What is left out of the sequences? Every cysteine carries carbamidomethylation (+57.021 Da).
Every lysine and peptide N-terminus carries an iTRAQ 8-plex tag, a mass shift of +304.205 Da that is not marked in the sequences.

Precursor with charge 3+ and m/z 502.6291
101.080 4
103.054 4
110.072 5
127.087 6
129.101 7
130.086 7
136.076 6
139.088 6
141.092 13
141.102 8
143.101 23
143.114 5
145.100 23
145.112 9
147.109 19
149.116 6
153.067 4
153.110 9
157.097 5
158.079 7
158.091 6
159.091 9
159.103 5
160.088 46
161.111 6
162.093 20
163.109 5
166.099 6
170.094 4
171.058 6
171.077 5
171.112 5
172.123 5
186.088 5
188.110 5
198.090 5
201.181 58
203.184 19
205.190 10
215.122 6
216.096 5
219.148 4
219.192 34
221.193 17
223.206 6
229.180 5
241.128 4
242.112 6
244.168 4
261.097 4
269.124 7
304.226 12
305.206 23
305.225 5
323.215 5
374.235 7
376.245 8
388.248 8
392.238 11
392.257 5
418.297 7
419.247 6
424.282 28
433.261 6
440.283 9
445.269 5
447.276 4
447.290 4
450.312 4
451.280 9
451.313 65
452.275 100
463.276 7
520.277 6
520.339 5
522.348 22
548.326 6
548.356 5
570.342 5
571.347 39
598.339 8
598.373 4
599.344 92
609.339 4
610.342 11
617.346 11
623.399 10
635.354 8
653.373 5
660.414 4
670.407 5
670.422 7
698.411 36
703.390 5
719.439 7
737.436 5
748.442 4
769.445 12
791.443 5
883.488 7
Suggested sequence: FFVANTAK (almost certain)
Error: -13.8 ppm | Organism: Mus musculus
Ions assigned:
- a(1), 424.282
- y(6)-H2O^2+, 445.269
- y(1), 451.313
- b(1), 452.275
- y(2), 522.348
- a(2), 571.347
- b(2), 599.344
- y(3), 623.399
- a(3), 670.422
- b(3), 698.411
- y(4), 737.436
- b(4), 769.445
- y(5)-NH3, 791.443
- b(5), 883.488

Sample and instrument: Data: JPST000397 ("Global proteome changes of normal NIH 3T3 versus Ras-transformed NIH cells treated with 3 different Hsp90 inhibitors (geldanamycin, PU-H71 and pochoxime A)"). Source species: Mus musculus. Sample conditions: material: cultured fibroblast cells; time: 24 h treatment; medium: DMEM with 10% fetal bovine serum; mixed in run: normal NIH-3T3 and Ras-transformed NIH-3T3 cells treated with vehicle (DMSO), geldanamycin, PU-H71 or pochoxime A. Proteolysis was carried out with trypsin. Acquisition was done on TripleTOF 5600.